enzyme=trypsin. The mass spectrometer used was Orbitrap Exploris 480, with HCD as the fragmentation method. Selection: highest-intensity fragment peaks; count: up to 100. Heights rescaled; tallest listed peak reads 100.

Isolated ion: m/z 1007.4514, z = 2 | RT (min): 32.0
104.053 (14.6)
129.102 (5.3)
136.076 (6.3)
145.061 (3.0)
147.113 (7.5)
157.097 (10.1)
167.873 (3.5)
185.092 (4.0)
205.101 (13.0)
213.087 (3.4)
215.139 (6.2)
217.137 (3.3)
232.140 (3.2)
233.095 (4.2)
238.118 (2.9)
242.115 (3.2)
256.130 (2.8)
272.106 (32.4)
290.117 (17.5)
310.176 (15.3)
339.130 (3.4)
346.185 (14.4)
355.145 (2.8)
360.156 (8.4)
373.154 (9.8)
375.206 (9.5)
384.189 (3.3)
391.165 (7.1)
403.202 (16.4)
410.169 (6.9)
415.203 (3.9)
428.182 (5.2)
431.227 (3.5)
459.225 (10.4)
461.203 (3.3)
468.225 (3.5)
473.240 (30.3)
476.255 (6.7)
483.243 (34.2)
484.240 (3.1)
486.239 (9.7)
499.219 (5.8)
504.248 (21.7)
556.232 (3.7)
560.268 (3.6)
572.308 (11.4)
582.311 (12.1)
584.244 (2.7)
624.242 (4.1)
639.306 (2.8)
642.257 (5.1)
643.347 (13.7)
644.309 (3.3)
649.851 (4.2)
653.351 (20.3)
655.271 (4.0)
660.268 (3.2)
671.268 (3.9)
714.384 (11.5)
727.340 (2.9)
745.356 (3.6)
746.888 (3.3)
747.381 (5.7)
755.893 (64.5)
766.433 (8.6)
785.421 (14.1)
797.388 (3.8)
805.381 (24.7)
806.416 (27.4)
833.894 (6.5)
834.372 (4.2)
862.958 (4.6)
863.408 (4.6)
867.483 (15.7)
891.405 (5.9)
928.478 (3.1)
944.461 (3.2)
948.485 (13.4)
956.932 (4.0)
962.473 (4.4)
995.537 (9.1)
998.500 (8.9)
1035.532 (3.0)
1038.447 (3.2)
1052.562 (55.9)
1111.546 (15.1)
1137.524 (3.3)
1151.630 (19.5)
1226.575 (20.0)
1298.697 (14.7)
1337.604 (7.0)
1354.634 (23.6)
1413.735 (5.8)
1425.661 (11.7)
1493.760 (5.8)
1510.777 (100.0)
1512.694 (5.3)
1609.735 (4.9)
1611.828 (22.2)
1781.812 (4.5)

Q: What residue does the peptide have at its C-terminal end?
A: K (lysine).

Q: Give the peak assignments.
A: 147.11 [y1 +K]; 310.18 [y2 +Y]; 473.24 [y3 +Y]; 572.31 [y4 +V]; 643.35 [y5 +A]; 714.38 [y6 +A]; 785.42 [y7 +A]; 948.49 [y8 +Y]; 1111.55 [y9 +Y]; 1226.58 [y10 +D]; 1354.63 [y11 +Q]; 1425.66 [y12 +A]; 1512.69 [y13 +S]; 805.38 [y14++ +P]; 833.89 [y15++ +G]; 1781.81 [y16 +N[Deamidated]]; 891.41 [y16++]; 956.93 [y17++ +M]; 233.10 [b2 +TM]; 660.27 [b7]; 129.10 [y1-H2O]; 1337.60 [y11-NH3]; 642.26 [b7-H2O]; 205.10 [a2]; 238.12 [PSA-H2O internal]; 242.12 [GPS internal]; 256.13 [PSA internal]; 384.19 [PSAQ internal]; 499.22 [PSAQD internal]; 104.05 [imm. M]; 136.08 [imm. Y]

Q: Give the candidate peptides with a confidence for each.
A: TMN[Deamidated]GPSAQDYYAAAVYYK, probability 99%

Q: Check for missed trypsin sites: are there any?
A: Zero.